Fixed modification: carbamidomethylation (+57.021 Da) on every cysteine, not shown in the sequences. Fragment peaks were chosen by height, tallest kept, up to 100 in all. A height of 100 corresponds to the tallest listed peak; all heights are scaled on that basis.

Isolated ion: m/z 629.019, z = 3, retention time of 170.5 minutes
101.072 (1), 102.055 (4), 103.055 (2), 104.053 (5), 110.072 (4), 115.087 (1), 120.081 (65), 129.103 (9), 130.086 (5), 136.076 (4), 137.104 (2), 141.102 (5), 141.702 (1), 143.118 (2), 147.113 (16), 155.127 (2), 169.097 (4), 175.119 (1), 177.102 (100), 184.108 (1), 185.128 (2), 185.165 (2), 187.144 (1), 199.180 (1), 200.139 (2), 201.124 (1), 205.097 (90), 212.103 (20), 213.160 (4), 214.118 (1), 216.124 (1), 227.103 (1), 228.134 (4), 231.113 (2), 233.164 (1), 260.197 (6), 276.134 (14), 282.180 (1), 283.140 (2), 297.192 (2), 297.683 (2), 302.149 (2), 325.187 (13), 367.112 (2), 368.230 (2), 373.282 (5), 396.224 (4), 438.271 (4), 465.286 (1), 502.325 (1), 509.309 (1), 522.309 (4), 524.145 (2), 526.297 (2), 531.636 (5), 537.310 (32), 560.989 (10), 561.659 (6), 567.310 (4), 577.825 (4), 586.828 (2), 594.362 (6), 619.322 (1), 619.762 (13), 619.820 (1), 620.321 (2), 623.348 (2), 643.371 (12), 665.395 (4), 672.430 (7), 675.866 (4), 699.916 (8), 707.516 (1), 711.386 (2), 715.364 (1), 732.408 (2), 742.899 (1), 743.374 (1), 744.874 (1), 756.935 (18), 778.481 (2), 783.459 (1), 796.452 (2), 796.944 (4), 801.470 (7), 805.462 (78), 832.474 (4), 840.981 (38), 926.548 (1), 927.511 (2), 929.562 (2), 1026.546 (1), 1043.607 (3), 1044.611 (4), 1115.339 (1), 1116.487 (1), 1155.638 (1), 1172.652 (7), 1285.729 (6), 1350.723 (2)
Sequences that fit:
- GFAPNILENKEGLELLK | 99%
Modifications: none | Elemental formula: C86H141N21O26 | Intensity explained: 84% | Cleavages seen: 14 of 16 | Neutral mass: 1884.035 Da
Identified fragments: 177.102 -> a2 | 205.097 -> b2 | 805.462 -> y14(2+) | 120.081 -> F immonium | 840.981 -> y15(2+) | 537.310 -> y14(3+) | 212.103 -> int(PN) | 756.935 -> y13(2+) | 147.113 -> y1 | 276.134 -> b3 | 325.187 -> int(PNI) | 643.371 -> y11(2+) | 560.989 -> y15(3+) | 129.103 -> y1-H2O | 699.916 -> y12(2+) | 801.470 -> y7 | 672.430 -> y6 | 1172.652 -> y10 | 260.197 -> y2 | 1285.729 -> y11 | 373.282 -> y3 | 141.102 -> int(AP-CO) | 130.086 -> y1-NH3 | 796.944 -> y14-NH3(2+) | 169.097 -> int(AP) | 522.309 -> y9(2+) | 228.134 -> int(NI) | 438.271 -> int(PNIL) | 567.310 -> int(PNILE) | 577.825 -> y10-H2O(2+) | 832.474 -> y15-NH3(2+) | 396.224 -> int(APNI) | 1044.611 -> y9 M+1 | 102.055 -> E immonium | 1043.607 -> y9 | 623.348 -> p-NH3(3+) | 586.828 -> y10(2+) | 200.139 -> int(NI-CO) | 929.562 -> y8 | 283.140 -> int(APN) | 796.452 -> y14-H2O(2+) | 502.325 -> y4 | 465.286 -> y8(2+) | 184.108 -> int(PN-CO) | 783.459 -> y7-H2O | 187.144 -> y3(2+)

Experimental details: Sample: Homo sapiens. Recorded for this sample: material: cells; strain: 143B.TK- and its rho0 derivative (mixed); method: SILAC labelling, Q Exactive; silac mix: rho0 cells versus parental 143B.TK- cells. The technique used to fragment the peptides was HCD.